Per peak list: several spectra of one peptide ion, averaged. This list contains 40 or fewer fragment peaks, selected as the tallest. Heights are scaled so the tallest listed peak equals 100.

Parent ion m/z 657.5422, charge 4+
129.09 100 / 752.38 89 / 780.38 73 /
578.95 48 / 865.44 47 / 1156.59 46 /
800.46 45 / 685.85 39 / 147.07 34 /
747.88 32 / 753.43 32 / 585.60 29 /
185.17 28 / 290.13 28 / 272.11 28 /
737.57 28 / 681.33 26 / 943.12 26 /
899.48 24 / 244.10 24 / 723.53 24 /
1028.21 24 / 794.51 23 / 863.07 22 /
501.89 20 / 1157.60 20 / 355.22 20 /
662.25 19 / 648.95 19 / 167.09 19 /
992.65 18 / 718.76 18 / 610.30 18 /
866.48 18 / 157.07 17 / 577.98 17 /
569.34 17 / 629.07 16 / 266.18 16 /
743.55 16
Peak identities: 147.07: y1, 610.30: y5, 681.33: y6, 752.38: y7, 865.44: y8, 501.89: y9^2, 1156.59: y11, 578.95: y11^2, 794.51: y15^2, 863.07: y16^2, 943.12: y17^2, 629.07: y17^3, 992.65: y18^2, 662.25: y18^3, 1028.21: y19^2, 685.85: y19^3, 718.76: y20^3, 747.88: y21^3, 780.38: y22^3, 290.13: b2, 129.09: y1-H2O, 272.11: b2-H2O, 753.43: y7+i, 866.48: y8+i, 1157.60: y11+i
Candidates, best first:
#1 EC[Carbamidomethyl]PSVAVC[Carbamidomethyl]HTC[Carbamidomethyl]GLPGHIAAEC[Carbamidomethyl]SSK | 99%
Formula: C106H171N33O37S4 | Monoisotopic mass: 2626.1396 Da | Intensity explained: 72% | Backbone bonds with an ion: 15 of 23 | Order not shown by the fragments: E1-C2, T10-L13, P14-G15, E20-S23

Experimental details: The sample originates from Zea mays. Frag. method: HCD. MS2 resolution: low (0.5 m/z tolerance).